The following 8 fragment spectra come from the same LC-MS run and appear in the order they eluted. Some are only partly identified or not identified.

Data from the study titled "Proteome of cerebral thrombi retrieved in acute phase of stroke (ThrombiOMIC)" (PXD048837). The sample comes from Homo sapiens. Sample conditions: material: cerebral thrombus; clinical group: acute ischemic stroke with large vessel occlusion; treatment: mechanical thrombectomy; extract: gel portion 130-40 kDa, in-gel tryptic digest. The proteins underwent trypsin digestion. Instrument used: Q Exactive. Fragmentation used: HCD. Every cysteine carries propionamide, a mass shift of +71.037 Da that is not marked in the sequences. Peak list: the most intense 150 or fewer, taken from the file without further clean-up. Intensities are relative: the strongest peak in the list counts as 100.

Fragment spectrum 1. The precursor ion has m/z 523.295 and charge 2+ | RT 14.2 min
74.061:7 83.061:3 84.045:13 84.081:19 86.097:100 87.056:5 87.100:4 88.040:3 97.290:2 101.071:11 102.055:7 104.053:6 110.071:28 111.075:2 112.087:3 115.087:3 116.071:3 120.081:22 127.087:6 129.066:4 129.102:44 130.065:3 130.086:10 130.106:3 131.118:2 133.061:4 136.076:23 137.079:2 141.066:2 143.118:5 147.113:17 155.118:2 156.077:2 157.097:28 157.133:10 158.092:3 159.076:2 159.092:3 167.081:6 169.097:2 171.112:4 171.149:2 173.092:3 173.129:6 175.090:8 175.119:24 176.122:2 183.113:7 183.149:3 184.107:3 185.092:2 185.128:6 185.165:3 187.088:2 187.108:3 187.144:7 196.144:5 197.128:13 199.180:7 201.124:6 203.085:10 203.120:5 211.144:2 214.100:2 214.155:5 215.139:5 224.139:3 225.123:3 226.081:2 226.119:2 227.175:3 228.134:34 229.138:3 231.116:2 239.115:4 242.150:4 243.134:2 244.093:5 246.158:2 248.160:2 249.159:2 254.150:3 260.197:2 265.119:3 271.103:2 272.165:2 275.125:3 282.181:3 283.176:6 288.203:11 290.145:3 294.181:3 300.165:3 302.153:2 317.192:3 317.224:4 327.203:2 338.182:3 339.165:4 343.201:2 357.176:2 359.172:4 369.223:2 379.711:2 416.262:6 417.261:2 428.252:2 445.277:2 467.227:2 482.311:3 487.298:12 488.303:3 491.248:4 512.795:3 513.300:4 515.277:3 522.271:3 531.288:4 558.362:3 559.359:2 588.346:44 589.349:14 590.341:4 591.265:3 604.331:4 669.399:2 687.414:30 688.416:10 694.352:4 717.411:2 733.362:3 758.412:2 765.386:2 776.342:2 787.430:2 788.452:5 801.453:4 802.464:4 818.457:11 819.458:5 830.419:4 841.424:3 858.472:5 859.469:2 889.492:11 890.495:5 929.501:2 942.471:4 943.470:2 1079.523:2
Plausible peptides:
1. GVAMVTAVAAR (high)
Calculated monoisotopic mass: 1044.5750 Da | Bonds covered: 9 of 10
Peaks accounted for: 74.061 imm. T; 104.053 imm. M; 112.087 imm. R-NH3; 129.102 a2; 130.106 a2 M+1; 157.097 b2; 158.092 y1-NH3; 175.119 y1; 176.122 y1 M+1; 228.134 b3; 229.138 b3 M+1; 242.150 internal-AVA; 246.158 y2; 300.165 y3-NH3; 302.153 internal-VAM; 317.192 y3; 359.172 b4; 416.262 y4; 417.261 y4 M+1; 487.298 y5; 488.303 y5 M+1; 588.346 y6; 589.349 y6 M+1; 669.399 y7-H2O; 687.414 y7; 688.416 y7 M+1; 818.457 y8; 819.458 y8 M+1; 889.492 y9; 890.495 y9 M+1

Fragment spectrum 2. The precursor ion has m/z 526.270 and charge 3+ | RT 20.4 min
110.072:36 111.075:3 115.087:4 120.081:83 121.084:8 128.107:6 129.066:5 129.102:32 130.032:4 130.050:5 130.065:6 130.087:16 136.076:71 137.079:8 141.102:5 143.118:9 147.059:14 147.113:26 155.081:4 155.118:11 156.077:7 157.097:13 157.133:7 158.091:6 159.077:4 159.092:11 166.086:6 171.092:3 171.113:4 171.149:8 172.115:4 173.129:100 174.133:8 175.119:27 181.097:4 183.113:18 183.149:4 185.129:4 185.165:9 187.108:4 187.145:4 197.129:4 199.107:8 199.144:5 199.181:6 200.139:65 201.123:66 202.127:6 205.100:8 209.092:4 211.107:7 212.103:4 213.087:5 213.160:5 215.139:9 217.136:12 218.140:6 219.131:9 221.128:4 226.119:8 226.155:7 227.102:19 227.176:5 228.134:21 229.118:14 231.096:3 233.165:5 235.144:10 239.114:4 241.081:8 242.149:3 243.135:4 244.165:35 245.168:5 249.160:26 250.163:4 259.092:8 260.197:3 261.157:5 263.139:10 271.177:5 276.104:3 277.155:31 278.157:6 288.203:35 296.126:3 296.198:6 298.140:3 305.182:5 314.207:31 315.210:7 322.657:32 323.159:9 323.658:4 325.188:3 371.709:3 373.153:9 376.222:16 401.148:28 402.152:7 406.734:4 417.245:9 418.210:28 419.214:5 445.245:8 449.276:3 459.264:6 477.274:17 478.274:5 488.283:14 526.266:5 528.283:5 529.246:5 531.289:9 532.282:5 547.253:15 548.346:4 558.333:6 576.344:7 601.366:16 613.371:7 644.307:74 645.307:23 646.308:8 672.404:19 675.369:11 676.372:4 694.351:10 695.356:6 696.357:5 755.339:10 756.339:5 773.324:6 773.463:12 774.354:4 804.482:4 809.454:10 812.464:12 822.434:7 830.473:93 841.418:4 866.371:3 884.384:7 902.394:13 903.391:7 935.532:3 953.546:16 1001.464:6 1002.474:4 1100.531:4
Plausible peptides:
1. SILYVVEEPECPK (high)
Calculated monoisotopic mass: 1575.7854 Da | Bonds covered: 10 of 12
Peaks accounted for: 129.102 y1-H2O; 130.087 y1-NH3; 136.076 imm. Y; 137.079 imm. Y M+1; 147.113 y1; 173.129 a2; 174.133 a2 M+1; 183.113 b2-H2O; 201.123 b2; 202.127 b2 M+1; 226.155 y2-H2O; 244.165 y2; 245.168 y2 M+1; 296.198 b3-H2O; 314.207 b3; 315.210 b3 M+1; 322.657 y5 2+; 323.159 y5 2+ M+1; 323.658 y5 2+ M+2; 376.222 internal-LYV; 401.148 internal-PEC; 402.152 internal-PEC M+1; 418.210 y3; 419.214 y3 M+1; 449.276 a4; 459.264 b4-H2O; 477.274 b4; 478.274 b4 M+1; 526.266 parent 3+; 529.246 y4-H2O; 547.253 y4; 548.346 a5; 558.333 b5-H2O; 576.344 b5; 644.307 y5; 645.307 y5 M+1; 646.308 y5 M+2; 755.339 y6-H2O; 756.339 y6-H2O M+1; 884.384 y7-H2O; 902.394 y7; 903.391 y7 M+1; 1001.464 y8; 1002.474 y8 M+1; 1100.531 y9

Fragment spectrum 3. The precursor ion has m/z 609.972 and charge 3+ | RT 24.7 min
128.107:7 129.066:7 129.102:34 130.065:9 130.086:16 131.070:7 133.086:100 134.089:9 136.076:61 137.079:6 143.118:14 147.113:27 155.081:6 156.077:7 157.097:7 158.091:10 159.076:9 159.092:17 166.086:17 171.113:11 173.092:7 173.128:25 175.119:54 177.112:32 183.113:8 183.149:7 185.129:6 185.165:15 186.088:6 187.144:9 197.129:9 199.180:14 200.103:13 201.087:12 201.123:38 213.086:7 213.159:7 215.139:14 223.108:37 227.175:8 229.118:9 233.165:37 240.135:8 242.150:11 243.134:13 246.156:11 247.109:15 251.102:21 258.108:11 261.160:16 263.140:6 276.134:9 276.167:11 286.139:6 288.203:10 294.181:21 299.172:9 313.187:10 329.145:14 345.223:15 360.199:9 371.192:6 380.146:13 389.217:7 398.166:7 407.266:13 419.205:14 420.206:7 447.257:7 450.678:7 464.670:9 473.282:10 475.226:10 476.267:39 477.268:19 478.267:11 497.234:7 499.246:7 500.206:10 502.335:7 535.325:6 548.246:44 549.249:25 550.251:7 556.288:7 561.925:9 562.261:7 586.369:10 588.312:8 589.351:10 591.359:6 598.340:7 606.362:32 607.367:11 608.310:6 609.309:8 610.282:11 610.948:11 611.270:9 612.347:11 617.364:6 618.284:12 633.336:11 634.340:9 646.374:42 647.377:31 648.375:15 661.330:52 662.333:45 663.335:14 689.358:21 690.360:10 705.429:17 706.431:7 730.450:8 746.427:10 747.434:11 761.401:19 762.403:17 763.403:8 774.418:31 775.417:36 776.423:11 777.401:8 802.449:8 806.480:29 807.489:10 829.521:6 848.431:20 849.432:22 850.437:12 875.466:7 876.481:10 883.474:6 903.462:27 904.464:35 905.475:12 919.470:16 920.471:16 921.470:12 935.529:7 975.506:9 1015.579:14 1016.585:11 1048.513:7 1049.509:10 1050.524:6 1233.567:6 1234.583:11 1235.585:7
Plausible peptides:
1. IFQNDM[Oxidation]QETVAQLFK (fairly high)
Calculated monoisotopic mass: 1826.8873 Da | Bonds covered: 10 of 14
Peaks accounted for: 129.102 y1-H2O; 130.086 y1-NH3; 147.113 y1; 233.165 a2; 261.160 b2; 294.181 y2; 389.217 b3; 407.266 y3; 535.325 y4; 606.362 y5; 607.367 y5 M+1; 618.284 b5; 705.429 y6; 706.431 y6 M+1; 806.480 y7; 807.489 y7 M+1

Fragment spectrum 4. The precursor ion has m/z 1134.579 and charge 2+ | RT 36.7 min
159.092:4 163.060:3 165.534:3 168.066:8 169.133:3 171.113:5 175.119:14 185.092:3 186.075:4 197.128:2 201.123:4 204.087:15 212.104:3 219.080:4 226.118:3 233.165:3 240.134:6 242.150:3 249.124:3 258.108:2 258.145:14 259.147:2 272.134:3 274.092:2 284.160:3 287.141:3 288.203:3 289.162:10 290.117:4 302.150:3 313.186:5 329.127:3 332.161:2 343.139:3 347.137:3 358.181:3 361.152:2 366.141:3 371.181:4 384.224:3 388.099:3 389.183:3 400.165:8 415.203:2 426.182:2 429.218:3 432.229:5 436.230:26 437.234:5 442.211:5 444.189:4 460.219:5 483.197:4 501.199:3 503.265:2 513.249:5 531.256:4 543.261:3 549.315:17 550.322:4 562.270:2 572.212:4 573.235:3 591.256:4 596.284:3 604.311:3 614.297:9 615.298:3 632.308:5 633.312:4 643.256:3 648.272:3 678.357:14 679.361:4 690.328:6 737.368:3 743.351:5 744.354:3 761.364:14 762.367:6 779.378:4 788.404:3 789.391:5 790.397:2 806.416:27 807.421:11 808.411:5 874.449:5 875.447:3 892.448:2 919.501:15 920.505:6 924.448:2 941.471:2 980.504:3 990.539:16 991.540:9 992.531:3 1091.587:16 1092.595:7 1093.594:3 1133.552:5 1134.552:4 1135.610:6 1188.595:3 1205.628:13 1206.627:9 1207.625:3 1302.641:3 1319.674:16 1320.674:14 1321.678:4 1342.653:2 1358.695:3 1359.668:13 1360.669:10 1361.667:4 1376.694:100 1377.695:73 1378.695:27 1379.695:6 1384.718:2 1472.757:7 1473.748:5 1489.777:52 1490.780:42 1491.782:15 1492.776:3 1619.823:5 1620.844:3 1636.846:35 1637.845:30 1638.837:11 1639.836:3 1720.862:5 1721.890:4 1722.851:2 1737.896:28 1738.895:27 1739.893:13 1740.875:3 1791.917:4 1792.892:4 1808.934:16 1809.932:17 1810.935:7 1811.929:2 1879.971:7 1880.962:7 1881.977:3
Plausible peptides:
1. GLSMAATFIGNNTAIQEIFNR (high)
Calculated monoisotopic mass: 2267.1369 Da | Bonds covered: 19 of 20
Peaks accounted for: 171.113 b2; 175.119 y1; 201.123 internal-LS; 219.080 internal-SM; 240.134 b3-H2O; 242.150 internal-IQ; 249.124 internal-TF; 258.108 internal-QE; 258.145 b3; 259.147 b3 M+1; 272.134 y2-NH3; 289.162 y2; 290.117 internal-SMA; 313.186 internal-AIQ; 361.152 internal-SMAA; 389.183 b4; 432.229 a5; 436.230 y3; 437.234 y3 M+1; 442.211 b5-H2O; 460.219 b5; 503.265 a6; 513.249 b6-H2O; 531.256 b6; 549.315 y4; 550.322 y4 M+1; 604.311 a7; 614.297 b7-H2O; 615.298 b7-H2O M+1; 632.308 b7; 633.312 b7 M+1; 678.357 y5; 679.361 y5 M+1; 761.364 b8-H2O; 762.367 b8-H2O M+1; 779.378 b8; 788.404 y6-H2O; 789.391 y6-NH3; 790.397 y6-NH3 M+1; 806.416 y6; 807.421 y6 M+1; 874.449 b9-H2O; 875.447 b9-H2O M+1; 919.501 y7; 920.505 y7 M+1; 990.539 y8; 991.540 y8 M+1; 1091.587 y9; 1092.595 y9 M+1; 1093.594 y9 M+2; 1188.595 y10-NH3; 1205.628 y10; 1206.627 y10 M+1; 1207.625 y10 M+2; 1302.641 y11-NH3; 1319.674 y11; 1320.674 y11 M+1; 1321.678 y11 M+2; 1359.668 y12-NH3; 1360.669 y12-NH3 M+1; 1361.667 y12-NH3 M+2; 1376.694 y12; 1377.695 y12 M+1; 1378.695 y12 M+2; 1379.695 y12 M+3; 1472.757 y13-NH3; 1473.748 y13-NH3 M+1; 1489.777 y13; 1490.780 y13 M+1; 1491.782 y13 M+2; 1492.776 y13 M+3; 1619.823 y14-NH3; 1636.846 y14; 1637.845 y14 M+1; 1638.837 y14 M+2; 1639.836 y14 M+3; 1720.862 y15-NH3; 1737.896 y15; 1738.895 y15 M+1; 1739.893 y15 M+2; 1791.917 y16-NH3; 1808.934 y16; 1809.932 y16 M+1; 1810.935 y16 M+2; 1811.929 y16 M+3; 1879.971 y17; 1880.962 y17 M+1; 1881.977 y17 M+2

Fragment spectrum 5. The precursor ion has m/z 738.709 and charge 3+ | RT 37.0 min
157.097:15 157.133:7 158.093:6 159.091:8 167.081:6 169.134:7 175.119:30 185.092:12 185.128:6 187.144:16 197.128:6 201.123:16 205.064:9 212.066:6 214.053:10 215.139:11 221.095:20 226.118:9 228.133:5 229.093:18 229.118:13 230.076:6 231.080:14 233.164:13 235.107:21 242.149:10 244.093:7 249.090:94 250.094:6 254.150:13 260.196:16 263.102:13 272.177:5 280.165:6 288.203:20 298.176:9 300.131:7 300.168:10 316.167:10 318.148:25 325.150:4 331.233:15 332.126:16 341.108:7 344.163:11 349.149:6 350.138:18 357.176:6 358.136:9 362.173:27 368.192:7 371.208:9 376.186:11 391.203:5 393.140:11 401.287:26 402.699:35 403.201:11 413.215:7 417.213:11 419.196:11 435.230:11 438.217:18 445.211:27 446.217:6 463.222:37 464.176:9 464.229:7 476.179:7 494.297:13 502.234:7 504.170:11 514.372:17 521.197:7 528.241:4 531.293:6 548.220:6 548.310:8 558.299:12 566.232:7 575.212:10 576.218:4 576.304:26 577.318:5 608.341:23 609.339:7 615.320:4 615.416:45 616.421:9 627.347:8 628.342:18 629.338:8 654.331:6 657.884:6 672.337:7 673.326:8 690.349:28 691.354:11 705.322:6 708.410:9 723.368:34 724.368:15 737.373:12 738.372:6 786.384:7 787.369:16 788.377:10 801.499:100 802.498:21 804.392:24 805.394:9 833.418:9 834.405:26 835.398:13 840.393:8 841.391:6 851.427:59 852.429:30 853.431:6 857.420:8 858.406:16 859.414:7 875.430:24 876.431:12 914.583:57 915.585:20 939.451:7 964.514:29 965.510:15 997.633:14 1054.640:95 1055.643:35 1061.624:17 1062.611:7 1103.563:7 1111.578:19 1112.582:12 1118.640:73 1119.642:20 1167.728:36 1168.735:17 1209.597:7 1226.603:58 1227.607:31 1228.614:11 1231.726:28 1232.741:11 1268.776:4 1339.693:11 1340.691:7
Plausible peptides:
1. TM[Oxidation]TIINNAIDFIQDNYALK (high)
Calculated monoisotopic mass: 2213.1038 Da | Bonds covered: 16 of 18
Peaks accounted for: 185.092 b2-CH4SO; 221.095 a2; 231.080 b2-H2O; 249.090 b2; 250.094 b2 M+1; 260.196 y2; 300.131 internal-NNA; 331.233 y3; 332.126 b3-H2O; 344.163 internal-M[Oxidation]TI-H2O; 349.149 internal-NYA; 350.138 b3; 357.176 internal-IQD; 358.136 internal-QDN; 362.173 internal-M[Oxidation]TI; 376.186 internal-IDF; 393.140 internal-DNY; 413.215 internal-INNA; 417.213 y7-H2O 2+; 435.230 a4; 445.211 b4-H2O; 446.217 b4-H2O M+1; 463.222 b4; 464.176 internal-DNYA; 464.229 b4 M+1; 494.297 y4; 521.197 internal-QDNY; 548.310 a5; 558.299 b5-H2O; 576.304 b5; 608.341 y5; 609.339 y5 M+1; 672.337 b6-H2O; 673.326 b6-NH3; 690.349 b6; 691.354 b6 M+1; 723.368 y6; 724.368 y6 M+1; 786.384 b7-H2O; 787.369 b7-NH3; 788.377 b7-NH3 M+1; 804.392 b7; 805.394 b7 M+1; 833.418 y7-H2O; 834.405 y7-NH3; 851.427 y7; 852.429 y7 M+1; 853.431 y7 M+2; 857.420 b8-H2O; 858.406 b8-NH3; 859.414 b8-NH3 M+1; 875.430 b8; 876.431 b8 M+1; 964.514 y8; 965.510 y8 M+1; 1111.578 y9; 1112.582 y9 M+1; 1226.603 y10; 1227.607 y10 M+1; 1228.614 y10 M+2; 1339.693 y11; 1340.691 y11 M+1

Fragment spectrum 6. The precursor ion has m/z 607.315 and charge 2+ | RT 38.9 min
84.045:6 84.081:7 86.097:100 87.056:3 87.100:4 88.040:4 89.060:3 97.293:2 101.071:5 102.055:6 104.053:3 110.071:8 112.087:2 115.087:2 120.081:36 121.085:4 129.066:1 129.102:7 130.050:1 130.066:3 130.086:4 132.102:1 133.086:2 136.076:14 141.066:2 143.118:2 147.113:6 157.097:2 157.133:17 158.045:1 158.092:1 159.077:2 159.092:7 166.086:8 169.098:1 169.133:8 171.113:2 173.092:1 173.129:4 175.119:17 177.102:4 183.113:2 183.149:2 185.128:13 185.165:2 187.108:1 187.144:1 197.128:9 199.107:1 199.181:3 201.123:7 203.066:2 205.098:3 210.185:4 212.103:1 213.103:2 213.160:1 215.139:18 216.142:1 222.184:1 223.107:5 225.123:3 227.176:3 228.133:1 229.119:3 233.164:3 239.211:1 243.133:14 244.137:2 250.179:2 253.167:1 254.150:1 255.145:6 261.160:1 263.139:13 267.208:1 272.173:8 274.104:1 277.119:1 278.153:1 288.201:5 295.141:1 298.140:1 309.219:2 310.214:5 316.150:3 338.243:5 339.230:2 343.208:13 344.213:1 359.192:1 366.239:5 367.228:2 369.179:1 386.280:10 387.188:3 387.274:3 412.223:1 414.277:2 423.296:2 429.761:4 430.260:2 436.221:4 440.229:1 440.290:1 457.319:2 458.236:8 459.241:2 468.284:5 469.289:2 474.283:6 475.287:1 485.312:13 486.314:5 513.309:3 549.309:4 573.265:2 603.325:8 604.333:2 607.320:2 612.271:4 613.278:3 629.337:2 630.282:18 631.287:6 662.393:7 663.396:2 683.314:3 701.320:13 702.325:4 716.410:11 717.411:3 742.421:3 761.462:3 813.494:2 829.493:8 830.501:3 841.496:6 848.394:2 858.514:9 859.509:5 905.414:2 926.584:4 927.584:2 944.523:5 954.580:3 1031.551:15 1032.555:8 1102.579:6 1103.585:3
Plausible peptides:
1. TAQNGTQQLPR (medium)
Peaks accounted for: 84.045 imm. Q-NH3; 86.097 imm. L/I; 87.056 imm. N; 87.100 imm. L/I M+1; 101.071 imm. Q; 112.087 imm. R-NH3; 158.092 y1-NH3; 173.092 b2; 175.119 y1; 255.145 y2-NH3; 272.173 y2; 513.309 y4; 573.265 b6; 607.320 parent 2+; 683.314 b7-H2O; 701.320 b7; 702.325 b7 M+1; 742.421 y6

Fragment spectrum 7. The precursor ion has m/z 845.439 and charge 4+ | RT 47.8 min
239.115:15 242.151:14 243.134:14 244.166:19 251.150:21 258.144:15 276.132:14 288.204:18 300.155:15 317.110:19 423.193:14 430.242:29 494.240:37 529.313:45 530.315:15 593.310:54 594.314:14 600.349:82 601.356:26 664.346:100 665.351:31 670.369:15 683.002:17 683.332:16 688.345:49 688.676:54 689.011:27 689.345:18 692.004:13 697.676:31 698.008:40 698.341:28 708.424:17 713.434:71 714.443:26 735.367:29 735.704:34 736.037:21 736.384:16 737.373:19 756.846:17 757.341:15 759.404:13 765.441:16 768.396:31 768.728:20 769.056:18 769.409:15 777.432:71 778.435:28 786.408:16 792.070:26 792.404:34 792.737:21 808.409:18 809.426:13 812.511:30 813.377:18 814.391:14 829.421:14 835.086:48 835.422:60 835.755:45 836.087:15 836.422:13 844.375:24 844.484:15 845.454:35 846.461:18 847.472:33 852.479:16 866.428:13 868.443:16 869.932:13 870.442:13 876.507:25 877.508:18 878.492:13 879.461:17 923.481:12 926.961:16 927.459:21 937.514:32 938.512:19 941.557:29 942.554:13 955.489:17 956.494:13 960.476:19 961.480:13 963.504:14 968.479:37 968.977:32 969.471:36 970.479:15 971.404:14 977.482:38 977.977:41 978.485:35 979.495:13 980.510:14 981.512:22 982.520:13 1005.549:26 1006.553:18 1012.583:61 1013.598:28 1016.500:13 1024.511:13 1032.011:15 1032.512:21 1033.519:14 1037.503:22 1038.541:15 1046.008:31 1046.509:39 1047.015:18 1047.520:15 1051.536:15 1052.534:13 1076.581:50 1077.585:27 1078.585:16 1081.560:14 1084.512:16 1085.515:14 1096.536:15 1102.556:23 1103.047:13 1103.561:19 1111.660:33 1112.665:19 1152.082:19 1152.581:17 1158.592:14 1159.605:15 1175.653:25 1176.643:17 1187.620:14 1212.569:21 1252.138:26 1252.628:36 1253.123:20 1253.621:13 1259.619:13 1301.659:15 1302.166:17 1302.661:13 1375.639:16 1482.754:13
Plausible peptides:
1. NSDFQLHEIQYHLLNTHLVAEVIAVATM[Oxidation]R (high)
Calculated monoisotopic mass: 3377.7190 Da | Bonds covered: 18 of 28
Peaks accounted for: 239.115 y4-NH3 2+; 242.151 internal-QL; 243.134 internal-EI; 251.150 internal-LH; 300.155 internal-VAE; 317.110 b3; 430.242 y8-NH3 2+; 494.240 y4; 529.313 y5-CH4SO; 530.315 y5-CH4SO M+1; 593.310 y5; 594.314 y5 M+1; 600.349 y6-CH4SO; 601.356 y6-CH4SO M+1; 664.346 y6; 665.351 y6 M+1; 697.676 b17 3+; 698.008 b17 3+ M+1; 698.341 b17 3+ M+2; 713.434 y7-CH4SO; 714.443 y7-CH4SO M+1; 735.367 b18 3+; 735.704 b18 3+ M+1; 736.037 b18 3+ M+2; 756.846 b12 2+; 757.341 b12 2+ M+1; 768.396 b19 3+; 768.728 b19 3+ M+1; 769.056 b19 3+ M+2; 777.432 y7; 778.435 y7 M+1; 792.070 b20 3+; 792.404 b20 3+ M+1; 792.737 b20 3+ M+2; 813.377 b13 2+; 835.086 b21 3+; 835.422 b21 3+ M+1; 835.755 b21 3+ M+2; 836.087 b21 3+ M+3; 869.932 b14 2+; 870.442 b14 2+ M+1; 876.507 y8; 877.508 y8 M+1; 926.961 b15 2+; 927.459 b15 2+ M+1; 968.479 b16-H2O 2+; 968.977 b16-H2O 2+ M+1; 969.471 b16-H2O 2+ M+2; 977.482 b16 2+; 977.977 b16 2+ M+1; 978.485 b16 2+ M+2; 1005.549 y9; 1006.553 y9 M+1; 1012.583 y10-CH4SO; 1037.503 b17-NH3 2+; 1046.008 b17 2+; 1046.509 b17 2+ M+1; 1047.015 b17 2+ M+2; 1047.520 b17 2+ M+3; 1076.581 y10; 1077.585 y10 M+1; 1078.585 y10 M+2; 1084.512 b9; 1085.515 b9 M+1; 1102.556 b18 2+; 1152.082 b19 2+; 1152.581 b19 2+ M+1; 1175.653 y11; 1187.620 b20 2+; 1212.569 b10; 1252.138 b21 2+; 1301.659 b22 2+; 1302.166 b22 2+ M+1; 1302.661 b22 2+ M+2; 1375.639 b11

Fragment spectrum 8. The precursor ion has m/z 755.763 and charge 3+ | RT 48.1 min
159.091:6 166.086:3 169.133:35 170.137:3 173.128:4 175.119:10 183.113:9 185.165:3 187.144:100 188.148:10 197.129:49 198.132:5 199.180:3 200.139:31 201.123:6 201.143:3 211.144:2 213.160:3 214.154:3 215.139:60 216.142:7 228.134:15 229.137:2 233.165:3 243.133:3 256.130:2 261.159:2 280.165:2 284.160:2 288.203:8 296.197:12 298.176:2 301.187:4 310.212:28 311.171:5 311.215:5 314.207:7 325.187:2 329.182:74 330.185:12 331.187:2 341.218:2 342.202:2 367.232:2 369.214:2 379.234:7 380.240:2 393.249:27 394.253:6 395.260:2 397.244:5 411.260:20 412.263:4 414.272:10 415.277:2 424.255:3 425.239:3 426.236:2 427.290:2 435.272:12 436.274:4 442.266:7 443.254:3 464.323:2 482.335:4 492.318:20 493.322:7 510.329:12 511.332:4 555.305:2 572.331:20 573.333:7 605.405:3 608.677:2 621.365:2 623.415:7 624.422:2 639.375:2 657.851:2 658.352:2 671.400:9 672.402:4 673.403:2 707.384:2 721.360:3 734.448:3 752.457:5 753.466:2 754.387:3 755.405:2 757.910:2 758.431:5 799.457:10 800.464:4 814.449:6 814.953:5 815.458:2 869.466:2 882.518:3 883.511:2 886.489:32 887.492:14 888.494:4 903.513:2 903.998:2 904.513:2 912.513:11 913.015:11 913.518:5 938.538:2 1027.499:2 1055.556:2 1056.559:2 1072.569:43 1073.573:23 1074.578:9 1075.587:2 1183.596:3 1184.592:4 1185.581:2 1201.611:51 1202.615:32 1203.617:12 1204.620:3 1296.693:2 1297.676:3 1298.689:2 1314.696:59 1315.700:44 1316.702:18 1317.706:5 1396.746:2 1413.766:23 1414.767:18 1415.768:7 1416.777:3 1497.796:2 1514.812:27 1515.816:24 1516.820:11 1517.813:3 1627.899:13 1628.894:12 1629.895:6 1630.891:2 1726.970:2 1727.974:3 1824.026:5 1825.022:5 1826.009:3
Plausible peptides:
1. TLNIPVLTVIEWSQVHFLR (high)
Calculated monoisotopic mass: 2264.2681 Da | Bonds covered: 17 of 18
Peaks accounted for: 159.091 imm. W; 173.128 internal-TV-CO; 175.119 y1; 183.113 internal-TV-H2O; 185.165 internal-VL-CO; 187.144 a2; 188.148 a2 M+1; 197.129 b2-H2O; 198.132 b2-H2O M+1; 200.139 internal-LN-CO; 201.123 internal-TV; 201.143 internal-LN-CO M+1; 211.144 internal-IP; 213.160 internal-VL; 215.139 b2; 216.142 b2 M+1; 228.134 internal-LN; 229.137 internal-LN M+1; 233.165 internal-FL-CO; 243.133 internal-IE; 261.159 internal-FL; 288.203 y2; 296.197 internal-VLT-H2O; 301.187 a3; 310.212 internal-IPV; 311.171 b3-H2O; 311.215 internal-IPV M+1; 314.207 internal-VLT; 325.187 internal-NIP; 329.182 b3; 330.185 b3 M+1; 331.187 b3 M+2; 341.218 internal-LNI; 342.202 internal-VIE; 411.260 internal-PVLT; 412.263 internal-PVLT M+1; 414.272 a4; 415.277 a4 M+1; 424.255 b4-H2O; 425.239 b4-NH3; 427.290 internal-LTVI; 435.272 y3; 436.274 y3 M+1; 442.266 b4; 510.329 internal-PVLTV; 511.332 internal-PVLTV M+1; 555.305 y4-NH3; 572.331 y4; 573.333 y4 M+1; 621.365 b6-NH3; 623.415 internal-PVLTVI; 624.422 internal-PVLTVI M+1; 657.851 y10 2+; 658.352 y10 2+ M+1; 671.400 y5; 672.402 y5 M+1; 673.403 y5 M+2; 707.384 y11 2+; 734.448 b7-NH3; 757.910 y12 2+; 799.457 y6; 800.464 y6 M+1; 814.449 y13 2+; 814.953 y13 2+ M+1; 815.458 y13 2+ M+2; 869.466 y7-NH3; 886.489 y7; 887.492 y7 M+1; 888.494 y7 M+2; 903.513 y15-H2O 2+; 903.998 y15-NH3 2+; 912.513 y15 2+; 913.015 y15 2+ M+1; 913.518 y15 2+ M+2; 1072.569 y8; 1073.573 y8 M+1; 1074.578 y8 M+2; 1075.587 y8 M+3; 1183.596 y9-H2O; 1184.592 y9-NH3; 1201.611 y9; 1202.615 y9 M+1; 1203.617 y9 M+2; 1204.620 y9 M+3; 1296.693 y10-H2O; 1297.676 y10-NH3; 1298.689 y10-NH3 M+1; 1314.696 y10; 1315.700 y10 M+1; 1316.702 y10 M+2; 1317.706 y10 M+3; 1396.746 y11-NH3; 1413.766 y11; 1414.767 y11 M+1; 1415.768 y11 M+2; 1416.777 y11 M+3; 1497.796 y12-NH3; 1514.812 y12; 1515.816 y12 M+1; 1516.820 y12 M+2; 1517.813 y12 M+3; 1627.899 y13; 1628.894 y13 M+1; 1629.895 y13 M+2; 1630.891 y13 M+3; 1726.970 y14; 1727.974 y14 M+1; 1824.026 y15; 1825.022 y15 M+1